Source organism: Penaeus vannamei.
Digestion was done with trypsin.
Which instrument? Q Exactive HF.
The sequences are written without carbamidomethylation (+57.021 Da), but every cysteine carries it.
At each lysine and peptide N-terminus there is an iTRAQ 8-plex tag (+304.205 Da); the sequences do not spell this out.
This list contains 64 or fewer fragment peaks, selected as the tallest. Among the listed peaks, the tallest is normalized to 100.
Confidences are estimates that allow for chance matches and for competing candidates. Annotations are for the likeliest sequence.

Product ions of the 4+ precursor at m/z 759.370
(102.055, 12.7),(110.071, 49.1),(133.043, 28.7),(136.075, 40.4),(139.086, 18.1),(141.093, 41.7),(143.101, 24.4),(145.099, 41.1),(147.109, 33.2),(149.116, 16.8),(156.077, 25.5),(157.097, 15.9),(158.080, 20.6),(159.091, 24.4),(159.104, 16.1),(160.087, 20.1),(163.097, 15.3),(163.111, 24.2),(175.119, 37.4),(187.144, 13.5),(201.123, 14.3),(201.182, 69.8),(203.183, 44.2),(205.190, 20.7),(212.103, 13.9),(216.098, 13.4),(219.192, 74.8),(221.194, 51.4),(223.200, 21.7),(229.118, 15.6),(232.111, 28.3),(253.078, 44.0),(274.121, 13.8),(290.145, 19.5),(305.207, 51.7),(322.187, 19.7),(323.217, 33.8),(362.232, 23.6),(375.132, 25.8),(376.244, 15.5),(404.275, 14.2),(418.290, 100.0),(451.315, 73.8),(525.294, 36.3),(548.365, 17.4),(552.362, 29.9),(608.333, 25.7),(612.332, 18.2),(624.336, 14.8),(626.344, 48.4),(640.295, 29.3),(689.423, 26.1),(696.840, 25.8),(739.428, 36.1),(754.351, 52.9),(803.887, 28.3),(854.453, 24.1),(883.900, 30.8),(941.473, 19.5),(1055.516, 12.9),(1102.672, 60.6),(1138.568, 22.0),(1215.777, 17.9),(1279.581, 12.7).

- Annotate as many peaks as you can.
  451.315 is y1 +K, 552.362 is y2 +T, 689.423 is y3 +H, 1279.581 is y8, 640.295 is y8^2, 696.840 is y9^2 +I, 754.351 is y10^2 +D, 803.887 is y11^2 +V, 883.900 is y12^2 +C, 362.232 is b1 +G, 525.294 is b2 +Y, 626.344 is b3 +T, 739.428 is b4 +L, 608.333 is b3-H2O, 1138.568 is b9-NH3, 216.098 is int. GGT, 375.132 is int. CVD, 102.055 is imm. E, 110.071 is imm. H, 133.043 is imm. C(cam), 136.075 is imm. Y

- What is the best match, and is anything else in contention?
  * GYTLNSGGTLCVDIDECADHTK: very strong